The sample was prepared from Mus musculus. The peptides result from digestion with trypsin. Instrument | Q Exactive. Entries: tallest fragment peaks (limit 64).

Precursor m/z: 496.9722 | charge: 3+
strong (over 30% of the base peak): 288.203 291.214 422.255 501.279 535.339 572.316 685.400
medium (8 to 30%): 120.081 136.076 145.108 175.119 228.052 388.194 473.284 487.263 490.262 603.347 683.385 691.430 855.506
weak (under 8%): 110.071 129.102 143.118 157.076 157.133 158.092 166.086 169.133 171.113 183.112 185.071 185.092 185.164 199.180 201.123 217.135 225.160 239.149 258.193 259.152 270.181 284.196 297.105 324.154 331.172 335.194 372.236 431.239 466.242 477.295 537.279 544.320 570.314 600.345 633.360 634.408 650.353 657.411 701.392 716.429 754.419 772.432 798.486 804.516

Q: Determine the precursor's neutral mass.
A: In daltons, 1487.895, from (m/z − 1.00728) × 3.

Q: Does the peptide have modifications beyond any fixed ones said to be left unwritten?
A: Yes (an iTRAQ 4-plex tag on the N-terminus and an iTRAQ 4-plex tag on K12).

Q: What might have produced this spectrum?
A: [+144.1021]-ADGLAILGVLMK[+144.1021] (almost certain)

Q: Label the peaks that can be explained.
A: 291.21 [y1+ +K[+144.1021]], 422.26 [y2+ +M], 535.34 [y3+ +L], 634.41 [y4+ +V], 691.43 [y5+ +G], 804.52 [y6+ +L], 331.17 [b2+ +[+144.1021]-AD], 388.19 [b3+ +G], 501.28 [b4+ +L], 572.32 [b5+ +A], 685.40 [b6+ +I], 798.49 [b7+ +L], 855.51 [b8+ +G], 473.28 [a4+], 544.32 [a5+], 143.12 [internal-GL-CO], 171.11 [internal-GL], 270.18 [internal-LGV], 284.20 [internal-ILG], 145.11 [intact tag]

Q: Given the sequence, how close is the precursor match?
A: Theory gives m/z 496.9736; the error is then -2.8 ppm.

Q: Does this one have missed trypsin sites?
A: No missed cleavages.